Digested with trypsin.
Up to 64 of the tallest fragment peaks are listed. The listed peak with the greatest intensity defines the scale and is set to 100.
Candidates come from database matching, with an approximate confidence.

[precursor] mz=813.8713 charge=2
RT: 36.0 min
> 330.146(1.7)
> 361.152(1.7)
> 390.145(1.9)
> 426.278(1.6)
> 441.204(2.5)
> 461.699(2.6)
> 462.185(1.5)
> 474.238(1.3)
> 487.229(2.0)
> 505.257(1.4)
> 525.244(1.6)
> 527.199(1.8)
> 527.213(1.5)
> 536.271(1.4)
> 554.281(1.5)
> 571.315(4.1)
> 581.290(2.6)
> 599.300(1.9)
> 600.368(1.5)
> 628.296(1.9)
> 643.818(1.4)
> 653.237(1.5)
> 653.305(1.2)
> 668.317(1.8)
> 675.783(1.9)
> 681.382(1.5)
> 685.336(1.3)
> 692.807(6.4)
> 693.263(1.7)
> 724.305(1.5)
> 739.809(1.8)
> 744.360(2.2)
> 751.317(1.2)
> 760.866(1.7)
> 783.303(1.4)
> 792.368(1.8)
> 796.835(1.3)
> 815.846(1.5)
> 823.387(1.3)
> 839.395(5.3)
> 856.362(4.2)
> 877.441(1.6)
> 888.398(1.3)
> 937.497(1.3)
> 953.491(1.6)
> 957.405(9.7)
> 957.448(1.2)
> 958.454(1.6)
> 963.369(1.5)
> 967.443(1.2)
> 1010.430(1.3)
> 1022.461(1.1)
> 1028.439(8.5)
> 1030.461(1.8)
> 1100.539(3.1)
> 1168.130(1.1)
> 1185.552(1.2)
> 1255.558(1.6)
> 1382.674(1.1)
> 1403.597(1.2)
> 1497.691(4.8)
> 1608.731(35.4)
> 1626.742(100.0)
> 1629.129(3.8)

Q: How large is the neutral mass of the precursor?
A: By the relation M = (m/z − 1.00728) × 2, M is 1625.728 Da.

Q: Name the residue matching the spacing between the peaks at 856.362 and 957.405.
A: Peak-to-peak difference 101.043; matches threonine (T), residue mass 101.048.

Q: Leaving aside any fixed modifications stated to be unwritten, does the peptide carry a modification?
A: Yes, namely phosphorylation on Y12.

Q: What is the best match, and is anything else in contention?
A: ELENLATSLEHY[+79.9663]K
Est. probability: 99%

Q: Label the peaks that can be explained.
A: [(390.145, "y2"), (527.199, "y3"), (581.290, "b5-H2O"), (599.300, "b5"), (653.305, "b6-NH3"), (692.807, "y11(2+)"), (751.317, "y5-H2O"), (856.362, "y6"), (953.491, "b9-H2O"), (957.405, "y7"), (1010.430, "y8-H2O"), (1028.439, "y8"), (1100.539, "b10"), (1255.558, "y10"), (1497.691, "y12"), (1626.742, "p")]

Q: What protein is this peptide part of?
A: KIF-binding protein (KIFBP, Q96EK5), residues 565 to 577.